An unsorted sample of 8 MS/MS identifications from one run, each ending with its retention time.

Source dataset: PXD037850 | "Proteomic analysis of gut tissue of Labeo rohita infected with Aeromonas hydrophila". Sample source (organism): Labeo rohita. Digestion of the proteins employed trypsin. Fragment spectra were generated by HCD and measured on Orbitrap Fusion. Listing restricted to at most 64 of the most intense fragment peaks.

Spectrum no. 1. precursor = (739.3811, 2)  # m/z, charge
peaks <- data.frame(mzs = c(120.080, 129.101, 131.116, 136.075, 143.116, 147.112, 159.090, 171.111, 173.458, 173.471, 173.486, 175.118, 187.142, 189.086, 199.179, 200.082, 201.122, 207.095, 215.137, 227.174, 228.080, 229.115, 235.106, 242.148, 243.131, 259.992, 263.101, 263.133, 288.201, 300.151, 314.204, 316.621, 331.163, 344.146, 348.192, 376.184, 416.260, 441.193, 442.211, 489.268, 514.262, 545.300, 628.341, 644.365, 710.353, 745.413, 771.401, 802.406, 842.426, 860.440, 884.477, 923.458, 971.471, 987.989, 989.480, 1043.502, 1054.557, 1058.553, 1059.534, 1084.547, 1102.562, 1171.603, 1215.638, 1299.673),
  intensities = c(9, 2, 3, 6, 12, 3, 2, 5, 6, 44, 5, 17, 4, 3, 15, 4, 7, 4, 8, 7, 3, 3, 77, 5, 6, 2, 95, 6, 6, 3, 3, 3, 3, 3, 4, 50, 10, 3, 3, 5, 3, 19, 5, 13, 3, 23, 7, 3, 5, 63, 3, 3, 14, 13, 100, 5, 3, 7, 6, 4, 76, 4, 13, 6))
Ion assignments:
- y1 +R, 175.118
- y2 +L, 288.201
- y3 +Q, 416.260
- y4 +E, 545.300
- y5 +V, 644.365
- y6 +T, 745.413
- y7 +D, 860.440
- y8 +E, 989.480
- y9 +L, 1102.562
- y10 +L, 1215.638
- b2 +DF, 263.101
- b3 +L, 376.184
- b4 +L, 489.268
- y7-H2O, 842.426
- y8-H2O, 971.471
- y9-H2O, 1084.547
- a2, 235.106
- a3, 348.192
- internal LL-CO, 199.179
- internal TV, 201.122
- internal LE-CO, 215.137
- internal LL, 227.174
- internal VE, 229.115
- internal QL, 242.148
- internal LE, 243.131
- imm F, 120.080
Top candidate: DFLLEDTVEQLR [99%]
RT: 93.4 min

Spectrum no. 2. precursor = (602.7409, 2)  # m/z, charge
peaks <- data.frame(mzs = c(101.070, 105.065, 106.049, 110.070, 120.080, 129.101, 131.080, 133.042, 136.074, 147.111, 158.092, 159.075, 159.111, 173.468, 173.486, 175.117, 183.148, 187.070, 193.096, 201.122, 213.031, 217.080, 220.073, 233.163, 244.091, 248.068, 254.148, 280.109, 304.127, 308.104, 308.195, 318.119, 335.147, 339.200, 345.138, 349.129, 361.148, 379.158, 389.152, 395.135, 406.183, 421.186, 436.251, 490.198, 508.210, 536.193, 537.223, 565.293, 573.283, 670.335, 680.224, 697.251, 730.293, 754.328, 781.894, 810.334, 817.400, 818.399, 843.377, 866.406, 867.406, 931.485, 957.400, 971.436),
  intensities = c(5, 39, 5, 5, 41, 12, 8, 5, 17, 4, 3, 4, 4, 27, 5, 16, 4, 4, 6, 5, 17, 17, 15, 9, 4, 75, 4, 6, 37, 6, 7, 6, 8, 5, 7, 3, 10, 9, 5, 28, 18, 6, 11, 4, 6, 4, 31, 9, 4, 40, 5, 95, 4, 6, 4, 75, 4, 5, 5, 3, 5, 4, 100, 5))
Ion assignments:
- y1 +R, 175.117
- y2 +C[Carbamidomethyl], 335.147
- y3 +A, 406.183
- y4 +M, 537.223
- y5 +C[Carbamidomethyl], 697.251
- y5²⁺, 349.129
- y6 +L, 810.334
- y7 +F, 957.400
- b2 +SC[Carbamidomethyl], 248.068
- b3 +F, 395.135
- y1-NH3, 158.092
- y2-NH3, 318.119
- y3-NH3, 389.152
- y5-NH3, 680.224
- a2, 220.073
- internal C[Carbamidomethyl]F-CO, 280.109
- internal C[Carbamidomethyl]F, 308.104
- internal C[Carbamidomethyl]FL, 421.186
- imm F, 120.080
- imm C(cam), 133.042
Top candidate: SC[Carbamidomethyl]FLC[Carbamidomethyl]MAC[Carbamidomethyl]R [99%]
RT: 55.9 min

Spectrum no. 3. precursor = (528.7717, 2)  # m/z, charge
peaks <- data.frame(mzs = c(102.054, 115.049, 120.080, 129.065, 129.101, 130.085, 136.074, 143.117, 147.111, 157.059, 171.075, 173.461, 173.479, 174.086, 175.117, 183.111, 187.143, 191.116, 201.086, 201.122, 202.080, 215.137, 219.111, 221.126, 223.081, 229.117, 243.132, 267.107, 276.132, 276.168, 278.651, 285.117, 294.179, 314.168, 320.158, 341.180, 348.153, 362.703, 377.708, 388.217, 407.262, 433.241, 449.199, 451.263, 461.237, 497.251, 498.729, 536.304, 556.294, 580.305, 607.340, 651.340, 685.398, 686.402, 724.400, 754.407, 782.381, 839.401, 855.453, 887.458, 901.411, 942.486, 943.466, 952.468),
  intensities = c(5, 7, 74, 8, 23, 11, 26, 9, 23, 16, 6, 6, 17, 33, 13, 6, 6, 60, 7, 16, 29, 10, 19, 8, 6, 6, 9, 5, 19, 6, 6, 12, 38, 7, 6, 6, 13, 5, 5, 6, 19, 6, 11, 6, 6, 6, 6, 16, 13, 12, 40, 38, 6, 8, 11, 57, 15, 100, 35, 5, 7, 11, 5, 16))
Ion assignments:
- y1 +K, 147.111
- y2 +F, 294.179
- y3 +I, 407.262
- y4 +E, 536.304
- y5 +A, 607.340
- y6 +F, 754.407
- y6²⁺, 377.708
- y7 +T, 855.453
- y8 +S, 942.486
- b2 +NS, 202.080
- y1-H2O, 129.101
- y1-NH3, 130.085
- y2-H2O, 276.168
- b3-H2O, 285.117
- a2, 174.086
- internal AEI, 314.168
- internal TFA, 320.158
- internal FAE, 348.153
- internal TFAE, 449.199
- internal FAEI, 461.237
- imm E, 102.054
- imm F, 120.080
Top candidate: NSTFAEIFK [99%]
Looks chimeric with: AFGMAEYLR [z=2] - y1 175.117, b2 219.111, b3 276.132, y3 451.263, y4 580.305, y5 651.340, y6 782.381, y7 839.401
RT: 66.0 min

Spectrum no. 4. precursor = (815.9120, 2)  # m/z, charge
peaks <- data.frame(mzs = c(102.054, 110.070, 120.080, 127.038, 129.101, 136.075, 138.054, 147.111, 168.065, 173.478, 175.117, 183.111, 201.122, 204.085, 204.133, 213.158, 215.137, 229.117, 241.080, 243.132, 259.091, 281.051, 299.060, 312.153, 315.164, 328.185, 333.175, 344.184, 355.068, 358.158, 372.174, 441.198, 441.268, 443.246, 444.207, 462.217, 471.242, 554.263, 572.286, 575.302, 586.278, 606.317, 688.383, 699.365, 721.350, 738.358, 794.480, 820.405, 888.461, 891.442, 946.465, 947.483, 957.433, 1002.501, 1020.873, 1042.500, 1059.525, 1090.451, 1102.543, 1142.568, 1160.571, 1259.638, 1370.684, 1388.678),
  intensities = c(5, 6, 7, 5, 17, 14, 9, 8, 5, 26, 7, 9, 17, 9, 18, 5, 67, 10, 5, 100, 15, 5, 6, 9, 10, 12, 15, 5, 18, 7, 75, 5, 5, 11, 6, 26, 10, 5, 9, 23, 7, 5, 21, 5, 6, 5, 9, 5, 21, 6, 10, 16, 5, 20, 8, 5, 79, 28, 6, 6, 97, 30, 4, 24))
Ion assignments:
- y1 +K, 147.111
- y2 +G, 204.133
- y3 +E, 333.175
- y4 +E, 462.217
- y5 +L, 575.302
- y6 +L, 688.383
- y8 +AE, 888.461
- y9 +N, 1002.501
- y10 +G, 1059.525
- y11 +T, 1160.571
- y12 +V, 1259.638
- y13 +E, 1388.678
- b2 +LE, 243.132
- b3 +E, 372.174
- b4 +V, 471.242
- b5 +T, 572.286
- y1-H2O, 129.101
- y3-H2O, 315.164
- y4-H2O, 444.207
- y10-NH3, 1042.500
- y11-H2O, 1142.568
- a2, 215.137
- a4, 443.246
- internal VT-H2O, 183.111
- internal VT, 201.122
- internal EV, 229.117
- internal EE-H2O, 241.080
- internal EE, 259.091
- internal EEV, 358.158
- imm E, 102.054
Top candidate: LEEVTGNAELLEEGK [99%]
RT: 59.1 min

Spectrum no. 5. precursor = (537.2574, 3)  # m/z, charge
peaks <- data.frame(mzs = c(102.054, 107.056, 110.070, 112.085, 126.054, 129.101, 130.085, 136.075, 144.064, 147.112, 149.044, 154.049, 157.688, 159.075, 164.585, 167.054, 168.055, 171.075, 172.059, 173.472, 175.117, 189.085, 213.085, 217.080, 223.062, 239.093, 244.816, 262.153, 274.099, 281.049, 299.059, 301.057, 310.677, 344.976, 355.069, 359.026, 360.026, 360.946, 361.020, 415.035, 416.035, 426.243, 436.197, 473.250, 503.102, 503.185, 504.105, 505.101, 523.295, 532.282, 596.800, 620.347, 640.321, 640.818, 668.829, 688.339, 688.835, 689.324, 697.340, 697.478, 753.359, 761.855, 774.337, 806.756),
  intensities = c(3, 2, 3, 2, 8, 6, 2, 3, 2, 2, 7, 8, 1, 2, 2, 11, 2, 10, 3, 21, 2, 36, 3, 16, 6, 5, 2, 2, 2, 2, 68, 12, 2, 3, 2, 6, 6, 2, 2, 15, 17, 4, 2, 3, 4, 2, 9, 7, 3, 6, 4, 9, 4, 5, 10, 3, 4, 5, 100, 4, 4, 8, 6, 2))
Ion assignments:
- y1 +R, 175.117
- y4 +PGP, 426.243
- y5 +P, 523.295
- y5²⁺, 262.153
- y6 +P, 620.347
- y6²⁺, 310.677
- y10²⁺, 532.282
- y11²⁺ +E, 596.800
- y12²⁺ +S, 640.321
- y13²⁺ +G, 668.829
- y14²⁺ +G, 697.340
- y15²⁺ +E, 761.855
- b2 +SE, 217.080
- b3 +G, 274.099
- y14-H2O²⁺, 688.339
- a2, 189.085
- internal AS, 159.075
- imm E, 102.054
- imm R-NH3, 112.085
- y12²⁺ iso1, 640.818
- y14-H2O²⁺ iso1, 688.835
Top candidate: SEGGSEASREPPPGPR [99%]
RT: 21.3 min

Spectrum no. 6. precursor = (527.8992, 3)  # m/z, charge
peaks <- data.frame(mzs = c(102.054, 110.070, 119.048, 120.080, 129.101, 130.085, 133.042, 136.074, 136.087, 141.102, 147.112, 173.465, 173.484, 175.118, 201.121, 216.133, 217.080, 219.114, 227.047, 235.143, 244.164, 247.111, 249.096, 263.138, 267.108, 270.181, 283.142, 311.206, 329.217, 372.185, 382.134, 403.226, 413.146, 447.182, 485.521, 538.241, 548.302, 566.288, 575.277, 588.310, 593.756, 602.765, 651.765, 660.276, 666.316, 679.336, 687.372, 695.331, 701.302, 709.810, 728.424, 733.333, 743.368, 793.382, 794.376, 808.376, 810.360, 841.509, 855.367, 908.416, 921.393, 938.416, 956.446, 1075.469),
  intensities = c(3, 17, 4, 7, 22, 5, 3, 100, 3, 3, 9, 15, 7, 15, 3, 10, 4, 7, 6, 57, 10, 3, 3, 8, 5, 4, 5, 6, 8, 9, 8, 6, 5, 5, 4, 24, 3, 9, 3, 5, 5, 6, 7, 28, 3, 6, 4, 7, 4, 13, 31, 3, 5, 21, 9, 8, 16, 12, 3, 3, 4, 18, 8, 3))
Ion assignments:
- y1 +R, 175.118
- y3 +VE, 403.226
- y4 +Y, 566.288
- y5 +E, 695.331
- y6 +D, 810.360
- y7 +Q, 938.416
- y8 +H, 1075.469
- y8²⁺, 538.241
- y9²⁺ +E, 602.765
- y10²⁺ +D, 660.276
- y11²⁺ +V, 709.810
- b2 +YV, 263.138
- y7-NH3, 921.393
- y9-H2O²⁺, 593.756
- y10-NH3²⁺, 651.765
- y11-NH3²⁺, 701.302
- a2, 235.143
- internal EH-H2O, 249.096
- internal EH, 267.108
- internal DEH, 382.134
- imm E, 102.054
- imm H, 110.070
- imm Y, 136.074
Top candidate: YVDEHQDEYVER [99%]
Looks chimeric with: VYNMNTVSK [z=2] - y1 147.112, y5 548.302, y6 679.336, y7 793.382, y8 956.446
RT: 32.7 min

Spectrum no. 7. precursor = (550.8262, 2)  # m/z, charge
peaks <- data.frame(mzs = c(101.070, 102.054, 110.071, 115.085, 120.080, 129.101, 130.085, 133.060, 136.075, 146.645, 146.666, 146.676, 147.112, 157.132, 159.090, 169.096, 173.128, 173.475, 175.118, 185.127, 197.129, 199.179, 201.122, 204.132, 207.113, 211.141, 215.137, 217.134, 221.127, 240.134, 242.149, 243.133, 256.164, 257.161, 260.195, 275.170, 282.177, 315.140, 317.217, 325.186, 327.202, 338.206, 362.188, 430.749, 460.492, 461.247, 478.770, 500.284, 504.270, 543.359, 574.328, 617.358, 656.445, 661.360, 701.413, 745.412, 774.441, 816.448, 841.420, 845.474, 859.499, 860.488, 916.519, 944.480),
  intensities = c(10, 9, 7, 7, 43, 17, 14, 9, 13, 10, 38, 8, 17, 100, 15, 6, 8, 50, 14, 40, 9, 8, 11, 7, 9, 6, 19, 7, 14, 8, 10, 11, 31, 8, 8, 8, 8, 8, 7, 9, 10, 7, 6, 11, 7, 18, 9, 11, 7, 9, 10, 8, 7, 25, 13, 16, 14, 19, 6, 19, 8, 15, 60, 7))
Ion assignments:
- y1 +K, 147.112
- y2 +Q, 275.170
- y3 +W, 461.247
- y4 +L, 574.328
- y5 +S, 661.360
- y6 +L, 774.441
- y7 +A, 845.474
- y8 +A, 916.519
- b2 +AI, 185.127
- b3 +A, 256.164
- b4 +A, 327.202
- y1-H2O, 129.101
- y1-NH3, 130.085
- y2-H2O, 257.161
- a2, 157.132
- internal LSLW, 500.284
- imm Q, 101.070
- imm W, 159.090
Top candidate: AIAALSLWQK [99%]
RT: 72.8 min

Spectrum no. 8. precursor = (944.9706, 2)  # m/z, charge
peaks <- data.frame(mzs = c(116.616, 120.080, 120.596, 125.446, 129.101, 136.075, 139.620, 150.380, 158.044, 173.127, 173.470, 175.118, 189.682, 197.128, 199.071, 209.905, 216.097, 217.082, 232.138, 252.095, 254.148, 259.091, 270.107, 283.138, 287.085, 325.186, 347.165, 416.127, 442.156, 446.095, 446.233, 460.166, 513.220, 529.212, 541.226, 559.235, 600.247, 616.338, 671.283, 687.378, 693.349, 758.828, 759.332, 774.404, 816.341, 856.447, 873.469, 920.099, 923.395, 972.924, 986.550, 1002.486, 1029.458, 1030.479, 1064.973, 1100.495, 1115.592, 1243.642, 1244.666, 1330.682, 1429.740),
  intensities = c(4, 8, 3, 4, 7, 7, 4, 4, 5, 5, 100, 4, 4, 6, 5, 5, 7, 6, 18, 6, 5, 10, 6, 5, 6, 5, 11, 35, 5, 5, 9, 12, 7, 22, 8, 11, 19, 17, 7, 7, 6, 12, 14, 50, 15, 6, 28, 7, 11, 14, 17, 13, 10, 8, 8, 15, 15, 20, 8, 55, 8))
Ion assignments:
- y1 +R, 175.118
- y2 +G, 232.138
- y3 +D, 347.165
- y4 +V, 446.233
- y6 +GL, 616.338
- y7 +A, 687.378
- y8 +S, 774.404
- y9 +V, 873.469
- y10 +L, 986.550
- y11 +E, 1115.592
- y12 +Q, 1243.642
- y13 +S, 1330.682
- y14 +V, 1429.740
- b2 +DT, 217.082
- b5 +ADG, 460.166
- b6 +V, 559.235
- y9-NH3, 856.447
- b2-H2O, 199.071
- b3-H2O, 270.107
- b5-H2O, 442.156
- b6-H2O, 541.226
- internal SQ, 216.097
Top candidate: DTADGVSQELVSAGLVDGR [99%]
RT: 79.9 min